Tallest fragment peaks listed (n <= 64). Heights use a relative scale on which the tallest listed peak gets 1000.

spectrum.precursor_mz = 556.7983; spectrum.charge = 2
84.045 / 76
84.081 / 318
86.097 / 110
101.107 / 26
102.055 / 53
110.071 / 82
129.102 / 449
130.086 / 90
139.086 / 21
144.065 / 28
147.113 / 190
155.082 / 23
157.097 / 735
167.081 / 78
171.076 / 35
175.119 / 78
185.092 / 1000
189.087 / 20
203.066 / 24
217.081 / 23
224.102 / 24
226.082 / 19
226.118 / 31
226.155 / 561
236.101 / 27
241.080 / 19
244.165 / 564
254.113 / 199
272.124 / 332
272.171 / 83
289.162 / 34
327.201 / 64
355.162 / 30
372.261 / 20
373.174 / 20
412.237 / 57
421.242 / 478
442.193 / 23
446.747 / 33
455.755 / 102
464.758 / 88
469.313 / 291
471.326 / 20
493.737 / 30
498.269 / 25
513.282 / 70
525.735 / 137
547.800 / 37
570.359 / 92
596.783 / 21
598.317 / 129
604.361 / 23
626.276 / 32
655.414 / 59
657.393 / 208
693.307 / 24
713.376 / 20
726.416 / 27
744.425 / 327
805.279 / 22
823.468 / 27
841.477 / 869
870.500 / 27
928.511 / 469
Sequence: SPSPSSTPKPK (prob. 0.99)
Modified residues: none; Precursor error: -4.8 ppm; Bonds covered: 10 of 10; Protein: LIM zinc-binding domain-containing protein (MEDL_68102, A0A8S3VFX6); Protein's organism: Mytilus edulis
Annotated peaks: 84.081: immonium K-NH3, 101.107: immonium K, 129.102: y1-H2O, 130.086: y1-NH3, 147.113: y1, 157.097: a2, 167.081: b2-H2O, 171.076: int(ST-H2O), 185.092: b2, 189.087: int(ST), 226.155: y2-H2O, 244.165: y2, 254.113: b3-H2O, 272.124: b3, 327.201: int(TPK), 372.261: y3, 373.174: int(PSST), 412.237: y8-H2O 2+, 421.242: y8 2+, 455.755: y9-H2O 2+, 464.758: y9 2+, 469.313: y4, 513.282: y10 2+, 547.800: precursor-H2O 2+, 570.359: y5, 598.317: int(PSSTPK), 626.276: b7-H2O, 657.393: y6, 726.416: y7-H2O, 744.425: y7, 823.468: y8-H2O, 841.477: y8, 928.511: y9

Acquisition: Sample source (organism): Mytilus edulis. Sample details: material: digestive gland mitochondria; extract: phosphoprotein enrichment; treatment: normoxic control. Digestion of the proteins employed trypsin. The instrument was Q Exactive.